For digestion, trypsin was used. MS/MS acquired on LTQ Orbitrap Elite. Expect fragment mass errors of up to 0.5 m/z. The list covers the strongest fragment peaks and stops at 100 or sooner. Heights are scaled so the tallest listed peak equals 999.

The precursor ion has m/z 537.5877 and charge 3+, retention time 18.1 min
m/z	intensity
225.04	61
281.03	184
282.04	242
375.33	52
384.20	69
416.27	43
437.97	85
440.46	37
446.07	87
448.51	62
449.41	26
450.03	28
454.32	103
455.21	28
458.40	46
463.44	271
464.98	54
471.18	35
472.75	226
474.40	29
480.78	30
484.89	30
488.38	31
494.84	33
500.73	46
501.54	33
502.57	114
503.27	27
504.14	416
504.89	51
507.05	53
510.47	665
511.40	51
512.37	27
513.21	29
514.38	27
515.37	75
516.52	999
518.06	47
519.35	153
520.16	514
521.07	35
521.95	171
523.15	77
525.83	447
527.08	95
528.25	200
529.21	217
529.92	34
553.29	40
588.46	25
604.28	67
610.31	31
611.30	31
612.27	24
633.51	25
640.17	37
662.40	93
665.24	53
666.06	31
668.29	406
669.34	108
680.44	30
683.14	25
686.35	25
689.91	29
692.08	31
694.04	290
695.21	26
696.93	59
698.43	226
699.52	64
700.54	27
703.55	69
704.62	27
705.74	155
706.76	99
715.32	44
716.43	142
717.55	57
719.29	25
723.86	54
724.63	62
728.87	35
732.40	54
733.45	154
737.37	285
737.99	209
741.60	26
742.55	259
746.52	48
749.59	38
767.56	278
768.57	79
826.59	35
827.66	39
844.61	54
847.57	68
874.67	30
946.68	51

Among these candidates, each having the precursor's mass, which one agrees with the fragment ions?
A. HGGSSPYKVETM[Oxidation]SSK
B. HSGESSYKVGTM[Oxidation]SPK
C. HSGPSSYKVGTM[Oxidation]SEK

Candidate C. Matching the b and y ions to the spectrum gives 8 for A, 8 for B and 17 for C.

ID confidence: 99%
Fragment matches: 282.04 (b3); 446.07 (b13^3); 510.47 (y4); 511.40 (y4 iso1); 553.29 (b6); 611.30 (y5); 668.29 (y6); 669.34 (y6 iso1); 694.04 (y13^2); 698.43 (b7-H2O); 699.52 (b7-H2O iso1); 716.43 (b7); 717.55 (b7 iso1); 737.37 (y14^2); 767.56 (y7); 768.57 (y7 iso1); 844.61 (b8)